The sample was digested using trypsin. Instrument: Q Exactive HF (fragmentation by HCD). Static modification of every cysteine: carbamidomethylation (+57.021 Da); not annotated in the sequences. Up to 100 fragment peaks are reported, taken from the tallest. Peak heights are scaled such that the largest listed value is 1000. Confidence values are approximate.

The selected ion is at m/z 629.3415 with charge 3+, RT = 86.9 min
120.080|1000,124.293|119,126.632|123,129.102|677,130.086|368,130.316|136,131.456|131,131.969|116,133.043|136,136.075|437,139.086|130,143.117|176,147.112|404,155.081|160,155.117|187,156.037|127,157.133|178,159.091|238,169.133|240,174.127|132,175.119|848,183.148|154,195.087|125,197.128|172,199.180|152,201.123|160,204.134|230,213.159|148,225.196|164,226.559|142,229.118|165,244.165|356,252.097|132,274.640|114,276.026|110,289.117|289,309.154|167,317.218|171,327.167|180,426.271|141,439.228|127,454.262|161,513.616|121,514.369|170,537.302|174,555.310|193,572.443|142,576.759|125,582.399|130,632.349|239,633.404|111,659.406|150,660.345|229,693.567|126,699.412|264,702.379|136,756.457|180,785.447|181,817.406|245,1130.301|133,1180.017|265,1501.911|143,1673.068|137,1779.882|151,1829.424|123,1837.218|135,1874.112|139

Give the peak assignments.
- y1, 147.112
- y2, 204.134
- y3, 317.218
- y6, 659.406
- y7, 756.457
- b1, 155.117
- b4, 454.262
- b5, 555.310
- b6, 702.379
- b7, 817.406
- y1-18, 129.102
- y1-17, 130.086
- b5-18, 537.302
- a4, 426.271
- PTQ-18 internal, 309.154
- PTQ internal, 327.167
- Imm-F, 120.080

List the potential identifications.
[+26.0157]-KEAVTFDQANPTQILGK
Estimated confidence: strong
Also possible: none in contention

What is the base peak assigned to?
The peak at m/z 120.080 belongs to Imm-F, i.e. the immonium ion of phenylalanine.